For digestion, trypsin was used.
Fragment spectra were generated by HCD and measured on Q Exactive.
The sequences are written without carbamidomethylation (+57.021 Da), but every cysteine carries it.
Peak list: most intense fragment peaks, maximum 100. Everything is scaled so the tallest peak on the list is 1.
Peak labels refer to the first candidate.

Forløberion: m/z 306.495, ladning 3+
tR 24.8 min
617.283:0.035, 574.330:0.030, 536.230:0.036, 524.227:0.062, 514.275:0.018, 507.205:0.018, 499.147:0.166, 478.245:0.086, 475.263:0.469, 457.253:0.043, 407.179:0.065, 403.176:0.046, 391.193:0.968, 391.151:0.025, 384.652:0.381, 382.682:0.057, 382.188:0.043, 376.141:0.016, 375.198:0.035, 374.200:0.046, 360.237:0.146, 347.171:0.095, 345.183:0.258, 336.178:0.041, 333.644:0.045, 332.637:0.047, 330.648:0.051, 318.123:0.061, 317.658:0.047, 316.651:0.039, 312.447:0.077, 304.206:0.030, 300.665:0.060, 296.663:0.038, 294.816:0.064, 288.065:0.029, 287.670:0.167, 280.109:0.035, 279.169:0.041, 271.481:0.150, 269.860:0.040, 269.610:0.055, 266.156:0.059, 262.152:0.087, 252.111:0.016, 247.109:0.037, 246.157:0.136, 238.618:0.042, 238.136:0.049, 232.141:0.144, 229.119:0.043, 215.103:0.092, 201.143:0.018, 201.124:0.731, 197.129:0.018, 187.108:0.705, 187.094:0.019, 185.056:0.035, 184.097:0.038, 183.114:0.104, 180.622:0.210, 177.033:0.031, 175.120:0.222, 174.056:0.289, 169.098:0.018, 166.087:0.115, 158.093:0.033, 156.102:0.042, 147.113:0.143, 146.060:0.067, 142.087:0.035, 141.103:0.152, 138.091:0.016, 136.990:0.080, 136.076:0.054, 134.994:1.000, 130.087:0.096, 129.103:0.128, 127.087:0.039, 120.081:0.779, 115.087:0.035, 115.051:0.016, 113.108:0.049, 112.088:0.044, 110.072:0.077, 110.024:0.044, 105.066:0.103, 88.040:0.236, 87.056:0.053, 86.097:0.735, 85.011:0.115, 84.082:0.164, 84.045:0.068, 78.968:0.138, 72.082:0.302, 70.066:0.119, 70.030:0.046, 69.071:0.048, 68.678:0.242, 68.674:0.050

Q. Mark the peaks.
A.
| m/z | ion |
|---|---|
| 72.082 | imm(V) |
| 84.082 | imm(K-NH3) |
| 86.097 | imm(L/I) |
| 88.040 | a1 |
| 112.088 | imm(R-NH3) |
| 129.103 | y1-H2O |
| 130.087 | y1-NH3 |
| 147.113 | y1 |
| 180.622 | y3 2+ |
| 201.124 | a2 |
| 229.119 | b2 |
| 238.136 | y4 2+ |
| 287.670 | y5 2+ |
| 336.178 | y6-H2O 2+ |
| 345.183 | y6 2+ |
| 360.237 | y3 |
| 457.253 | y4-H2O |
| 475.263 | y4 |
| 574.330 | y5 |

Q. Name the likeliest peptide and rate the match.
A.
- DLDVDGRK, probability 99%

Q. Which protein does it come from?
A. Phosphatidylcholine transfer protein (Pctp, Q5SV41), residues 122 to 129.

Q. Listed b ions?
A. b2.